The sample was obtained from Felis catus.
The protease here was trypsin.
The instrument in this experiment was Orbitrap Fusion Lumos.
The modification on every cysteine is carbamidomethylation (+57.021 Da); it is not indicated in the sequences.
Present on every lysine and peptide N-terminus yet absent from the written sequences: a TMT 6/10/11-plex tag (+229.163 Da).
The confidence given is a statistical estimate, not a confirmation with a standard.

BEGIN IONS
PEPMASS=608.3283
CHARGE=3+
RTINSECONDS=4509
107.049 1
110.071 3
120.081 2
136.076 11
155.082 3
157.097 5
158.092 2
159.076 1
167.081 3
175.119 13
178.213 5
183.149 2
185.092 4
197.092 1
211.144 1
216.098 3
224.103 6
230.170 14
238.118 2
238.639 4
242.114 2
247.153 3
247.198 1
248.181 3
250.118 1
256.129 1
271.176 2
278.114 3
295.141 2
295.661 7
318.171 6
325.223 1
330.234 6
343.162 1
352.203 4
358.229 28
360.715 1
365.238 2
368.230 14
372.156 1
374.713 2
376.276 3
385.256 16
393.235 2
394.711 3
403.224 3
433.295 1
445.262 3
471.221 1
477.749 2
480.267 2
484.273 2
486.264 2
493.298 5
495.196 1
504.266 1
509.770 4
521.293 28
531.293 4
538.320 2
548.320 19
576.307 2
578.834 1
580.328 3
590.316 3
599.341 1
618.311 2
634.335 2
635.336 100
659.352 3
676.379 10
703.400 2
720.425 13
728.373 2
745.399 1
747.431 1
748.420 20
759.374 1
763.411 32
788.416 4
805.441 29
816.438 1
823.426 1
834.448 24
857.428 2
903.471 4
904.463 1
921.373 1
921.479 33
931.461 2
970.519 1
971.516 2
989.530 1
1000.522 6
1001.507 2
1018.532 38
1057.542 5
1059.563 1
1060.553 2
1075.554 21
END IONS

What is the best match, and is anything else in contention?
{"QYNIGPSASQYPLR": "almost certain"}

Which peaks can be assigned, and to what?
* 136.076 = immonium Y
* 155.082 = internal-GP
* 157.097 = internal-PS-CO
* 158.092 = y1-NH3
* 159.076 = internal-SA
* 167.081 = internal-PS-H2O
* 175.119 = y1
* 183.149 = internal-PL-CO
* 185.092 = internal-PS
* 211.144 = internal-PL
* 216.098 = internal-SQ
* 224.103 = internal-GPS-H2O
* 230.170 = cleaved tag
* 238.118 = internal-PSA-H2O
* 242.114 = internal-GPS
* 250.118 = internal-YN-CO
* 256.129 = internal-PSA
* 271.176 = y2-NH3
* 278.114 = internal-YN
* 330.234 = a1
* 343.162 = internal-PSAS
* 358.229 = b1
* 368.230 = y3-NH3
* 385.256 = y3
* 471.221 = internal-PSASQ
* 493.298 = a2
* 504.266 = b2-NH3
* 509.770 = y9²⁺
* 521.293 = b2
* 531.293 = y4-NH3
* 548.320 = y4
* 618.311 = b3-NH3
* 635.336 = b3
* 659.352 = y5-NH3
* 676.379 = y5
* 720.425 = a4
* 745.399 = y6-H2O
* 748.420 = b4
* 763.411 = y6
* 788.416 = b5-NH3
* 805.441 = b5
* 816.438 = y7-H2O
* 834.448 = y7
* 903.471 = y8-H2O
* 921.479 = y8
* 971.516 = b7-H2O
* 989.530 = b7
* 1000.522 = y9-H2O
* 1001.507 = y9-NH3
* 1018.532 = y9
* 1057.542 = y10-H2O
* 1075.554 = y10

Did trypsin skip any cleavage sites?
None were missed.